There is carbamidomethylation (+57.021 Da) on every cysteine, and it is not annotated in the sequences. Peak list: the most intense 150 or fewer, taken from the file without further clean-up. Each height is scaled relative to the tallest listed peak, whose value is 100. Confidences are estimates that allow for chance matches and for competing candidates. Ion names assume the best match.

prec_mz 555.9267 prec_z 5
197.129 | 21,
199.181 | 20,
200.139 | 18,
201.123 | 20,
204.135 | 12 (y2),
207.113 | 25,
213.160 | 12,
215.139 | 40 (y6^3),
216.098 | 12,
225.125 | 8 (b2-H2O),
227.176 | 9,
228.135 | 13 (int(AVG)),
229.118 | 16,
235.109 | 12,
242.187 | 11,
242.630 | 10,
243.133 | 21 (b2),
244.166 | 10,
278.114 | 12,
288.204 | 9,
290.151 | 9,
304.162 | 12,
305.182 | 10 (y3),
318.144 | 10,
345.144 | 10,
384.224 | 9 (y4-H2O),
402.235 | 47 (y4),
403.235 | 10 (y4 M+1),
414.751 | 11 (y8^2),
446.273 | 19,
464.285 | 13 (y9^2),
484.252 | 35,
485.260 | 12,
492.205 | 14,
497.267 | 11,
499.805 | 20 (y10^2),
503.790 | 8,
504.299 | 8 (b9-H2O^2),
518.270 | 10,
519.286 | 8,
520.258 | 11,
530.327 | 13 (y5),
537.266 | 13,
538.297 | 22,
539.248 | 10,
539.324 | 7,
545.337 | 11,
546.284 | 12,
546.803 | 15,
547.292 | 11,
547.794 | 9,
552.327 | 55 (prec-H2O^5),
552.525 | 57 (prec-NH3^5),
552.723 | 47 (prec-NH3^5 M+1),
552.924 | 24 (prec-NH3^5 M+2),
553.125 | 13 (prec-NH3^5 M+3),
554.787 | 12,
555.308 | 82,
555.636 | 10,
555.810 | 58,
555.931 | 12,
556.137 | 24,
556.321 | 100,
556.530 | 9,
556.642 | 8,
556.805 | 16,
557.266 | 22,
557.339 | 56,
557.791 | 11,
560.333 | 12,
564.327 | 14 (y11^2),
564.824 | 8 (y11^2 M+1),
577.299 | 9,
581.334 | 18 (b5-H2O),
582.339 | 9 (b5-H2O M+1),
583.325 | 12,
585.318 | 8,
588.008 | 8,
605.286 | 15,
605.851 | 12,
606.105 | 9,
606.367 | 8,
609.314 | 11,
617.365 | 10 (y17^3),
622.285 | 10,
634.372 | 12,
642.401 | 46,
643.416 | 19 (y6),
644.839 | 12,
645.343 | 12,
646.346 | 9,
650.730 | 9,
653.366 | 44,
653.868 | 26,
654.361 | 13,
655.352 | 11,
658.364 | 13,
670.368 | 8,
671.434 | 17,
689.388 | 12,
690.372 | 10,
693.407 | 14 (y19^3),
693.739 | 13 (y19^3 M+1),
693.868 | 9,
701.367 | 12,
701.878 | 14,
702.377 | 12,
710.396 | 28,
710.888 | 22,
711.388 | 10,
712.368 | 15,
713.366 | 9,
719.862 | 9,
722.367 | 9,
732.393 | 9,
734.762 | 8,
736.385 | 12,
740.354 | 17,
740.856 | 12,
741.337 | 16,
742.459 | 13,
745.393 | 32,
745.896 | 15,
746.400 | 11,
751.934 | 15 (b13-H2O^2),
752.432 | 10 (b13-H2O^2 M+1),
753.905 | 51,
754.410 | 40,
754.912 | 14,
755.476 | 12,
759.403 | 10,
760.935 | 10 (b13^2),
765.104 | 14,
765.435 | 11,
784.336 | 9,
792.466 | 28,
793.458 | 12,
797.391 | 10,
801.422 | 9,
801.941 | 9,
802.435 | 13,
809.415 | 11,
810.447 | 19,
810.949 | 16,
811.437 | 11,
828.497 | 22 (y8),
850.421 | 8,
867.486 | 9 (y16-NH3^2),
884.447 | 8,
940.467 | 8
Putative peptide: ELLKDVEVVRPLEKEAVGQLKPTGK (99%)
Monoisotopic mass: 2774.5906 Da | Precursor mass error: +2.4 ppm | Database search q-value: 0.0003 | From protein: Nestin (NES, P48681) | Stretches of unproven order: E1-L2, L3-V6, E7-V8, V9-E13, G18-Q19, G24-K25

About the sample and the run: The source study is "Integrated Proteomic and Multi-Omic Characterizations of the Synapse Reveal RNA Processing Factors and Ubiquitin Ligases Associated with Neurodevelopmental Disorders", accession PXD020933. The study's record names Homo sapiens and Mus musculus. Experimental condition: strain: hiPSC-derived induced neurons; material: induced neurons; time: 3 weeks; extract: postsynaptic density fraction. Digestion was done with trypsin. Fragmentation was carried out by HCD, with Q Exactive as the instrument.